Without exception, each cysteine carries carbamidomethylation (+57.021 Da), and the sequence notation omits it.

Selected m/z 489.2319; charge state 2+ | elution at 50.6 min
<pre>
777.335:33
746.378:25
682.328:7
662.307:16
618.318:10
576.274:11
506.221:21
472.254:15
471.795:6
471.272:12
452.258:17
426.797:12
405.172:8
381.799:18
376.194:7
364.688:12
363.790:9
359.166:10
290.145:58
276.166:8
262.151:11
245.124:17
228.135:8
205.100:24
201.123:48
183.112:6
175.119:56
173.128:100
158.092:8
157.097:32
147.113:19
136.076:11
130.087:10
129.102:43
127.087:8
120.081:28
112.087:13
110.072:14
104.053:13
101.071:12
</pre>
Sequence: SLDGVTN(deam)DR - 0.99
Modified residues: deamidation on N7; Molecular formula: C38H64N12O18; Theoretical neutral mass: 976.4462 Da; Mass error: +3.2 ppm; Matched intensity: 56%; Protein: 7-dehydrocholesterol reductase (DHCR7, Q9UBM7); Protein's organism: Homo sapiens; Observed mass: 976.449 Da; Order not shown by the fragments: S1-L2, G4-V5
Annotation:
<pre>
777.335:33 <y7>
746.378:25 <n/a>
682.328:7 <n/a>
662.307:16 <y6>
618.318:10 <n/a>
576.274:11 <n/a>
506.221:21 <y4>
472.254:15 <n/a>
471.795:6 <n/a>
471.272:12 <n/a>
452.258:17 <n/a>
426.797:12 <n/a>
405.172:8 <y3>
381.799:18 <n/a>
376.194:7 <n/a>
364.688:12 <n/a>
363.790:9 <n/a>
359.166:10 <n/a>
290.145:58 <y2>
276.166:8 <n/a>
262.151:11 <n/a>
245.124:17 <n/a>
228.135:8 <n/a>
205.100:24 <n/a>
201.123:48 <b2>
183.112:6 <b2-H2O>
175.119:56 <y1>
173.128:100 <a2>
158.092:8 <y1-NH3>
157.097:32 <int. GV>
147.113:19 <n/a>
136.076:11 <n/a>
130.087:10 <n/a>
129.102:43 <int. GV-CO>
127.087:8 <n/a>
120.081:28 <n/a>
112.087:13 <R-NH3 immonium>
110.072:14 <n/a>
104.053:13 <n/a>
101.071:12 <n/a>
</pre>

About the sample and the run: The sample under study is from Homo sapiens. The sample: strain: primary erythroid progenitor (CFU-E) cells; material: whole cell lysate; clinical group: healthy donor; treatment: unstimulated, growth factor deprived; method: label-free LC-MS/MS, Q Exactive. Peptides were produced with trypsin as the protease. Dissociation method: HCD.